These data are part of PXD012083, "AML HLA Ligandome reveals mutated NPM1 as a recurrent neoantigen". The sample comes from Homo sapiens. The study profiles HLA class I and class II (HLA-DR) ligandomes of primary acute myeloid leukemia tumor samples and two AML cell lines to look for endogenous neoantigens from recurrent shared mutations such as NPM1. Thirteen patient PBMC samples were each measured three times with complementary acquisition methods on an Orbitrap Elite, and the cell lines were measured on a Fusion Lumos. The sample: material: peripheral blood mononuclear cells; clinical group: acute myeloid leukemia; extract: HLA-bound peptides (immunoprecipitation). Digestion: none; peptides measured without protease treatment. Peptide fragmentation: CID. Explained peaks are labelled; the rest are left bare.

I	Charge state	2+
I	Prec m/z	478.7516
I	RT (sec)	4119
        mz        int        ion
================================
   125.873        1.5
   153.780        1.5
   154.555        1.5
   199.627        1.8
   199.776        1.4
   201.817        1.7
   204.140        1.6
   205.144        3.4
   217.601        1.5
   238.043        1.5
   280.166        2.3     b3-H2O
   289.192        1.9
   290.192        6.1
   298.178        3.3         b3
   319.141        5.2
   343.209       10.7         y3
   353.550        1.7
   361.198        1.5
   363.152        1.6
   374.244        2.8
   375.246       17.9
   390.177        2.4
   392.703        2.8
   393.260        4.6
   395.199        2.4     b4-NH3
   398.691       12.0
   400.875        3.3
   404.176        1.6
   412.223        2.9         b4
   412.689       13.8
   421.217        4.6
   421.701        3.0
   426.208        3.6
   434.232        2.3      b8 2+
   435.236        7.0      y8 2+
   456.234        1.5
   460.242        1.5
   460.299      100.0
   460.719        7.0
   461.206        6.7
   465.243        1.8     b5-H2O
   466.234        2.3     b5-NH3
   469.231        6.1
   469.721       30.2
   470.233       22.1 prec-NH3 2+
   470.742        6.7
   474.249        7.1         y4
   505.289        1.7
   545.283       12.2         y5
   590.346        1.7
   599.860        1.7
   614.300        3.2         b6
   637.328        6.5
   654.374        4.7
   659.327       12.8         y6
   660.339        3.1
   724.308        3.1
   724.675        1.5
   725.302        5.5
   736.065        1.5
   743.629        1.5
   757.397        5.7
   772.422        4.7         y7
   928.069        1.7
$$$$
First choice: SPLNAMPRA (99%)
Mass error: -2.4 ppm
Explained intensity: 24%
Bonds covered: 7 of 8
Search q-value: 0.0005
Source protein: Histone-lysine N-methyltransferase SETD5 (SETD5, Q9C0A6)
Position in protein: 988-996
Taxon: Homo sapiens
Precursor neutral mass: 955.489 Da